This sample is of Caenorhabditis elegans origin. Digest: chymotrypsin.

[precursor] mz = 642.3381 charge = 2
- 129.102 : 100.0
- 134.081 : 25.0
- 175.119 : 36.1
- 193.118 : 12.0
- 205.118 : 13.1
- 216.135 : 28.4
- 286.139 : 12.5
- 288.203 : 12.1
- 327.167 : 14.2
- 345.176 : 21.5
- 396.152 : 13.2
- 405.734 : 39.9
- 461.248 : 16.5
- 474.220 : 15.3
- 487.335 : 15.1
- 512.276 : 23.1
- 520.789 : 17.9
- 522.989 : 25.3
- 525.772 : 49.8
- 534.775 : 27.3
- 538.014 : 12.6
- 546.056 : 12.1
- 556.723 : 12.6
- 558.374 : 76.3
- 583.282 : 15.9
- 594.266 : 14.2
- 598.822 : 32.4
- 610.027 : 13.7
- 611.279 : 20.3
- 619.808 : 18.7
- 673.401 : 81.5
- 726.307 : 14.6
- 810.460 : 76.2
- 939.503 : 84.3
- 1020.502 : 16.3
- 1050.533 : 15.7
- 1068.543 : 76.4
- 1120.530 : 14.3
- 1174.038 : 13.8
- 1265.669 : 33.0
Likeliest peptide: SKEEHDAKIAR
Conf.: 99%
Modifications: none | Monoisotopic mass: 1282.6630 Da | Precursor error: -1.0 ppm | Protein match: Small ribosomal subunit protein eS6 (rps-6, Q9NEN6) | Observed mass: 1282.662 Da | Order not fixed by the main ion series: K8-A10
What each peak is:
- 129.102 : 100.0 [?]
- 134.081 : 25.0 [?]
- 175.119 : 36.1 [y1]
- 193.118 : 12.0 [?]
- 205.118 : 13.1 [?]
- 216.135 : 28.4 [b2]
- 286.139 : 12.5 [?]
- 288.203 : 12.1 [?]
- 327.167 : 14.2 [b3-H2O]
- 345.176 : 21.5 [b3]
- 396.152 : 13.2 [int(EEH)]
- 405.734 : 39.9 [y7 2+]
- 461.248 : 16.5 [y8-H2O 2+]
- 474.220 : 15.3 [b4]
- 487.335 : 15.1 [y4]
- 512.276 : 23.1 [?]
- 520.789 : 17.9 [?]
- 522.989 : 25.3 [?]
- 525.772 : 49.8 [y9-H2O 2+]
- 534.775 : 27.3 [y9 2+]
- 538.014 : 12.6 [?]
- 546.056 : 12.1 [?]
- 556.723 : 12.6 [?]
- 558.374 : 76.3 [y5]
- 583.282 : 15.9 [a5]
- 594.266 : 14.2 [?]
- 598.822 : 32.4 [y10 2+]
- 610.027 : 13.7 [?]
- 611.279 : 20.3 [b5]
- 619.808 : 18.7 [?]
- 673.401 : 81.5 [y6]
- 726.307 : 14.6 [b6]
- 810.460 : 76.2 [y7]
- 939.503 : 84.3 [y8]
- 1020.502 : 16.3 [b9-H2O]
- 1050.533 : 15.7 [y9-H2O]
- 1068.543 : 76.4 [y9]
- 1120.530 : 14.3 [?]
- 1174.038 : 13.8 [?]
- 1265.669 : 33.0 [?]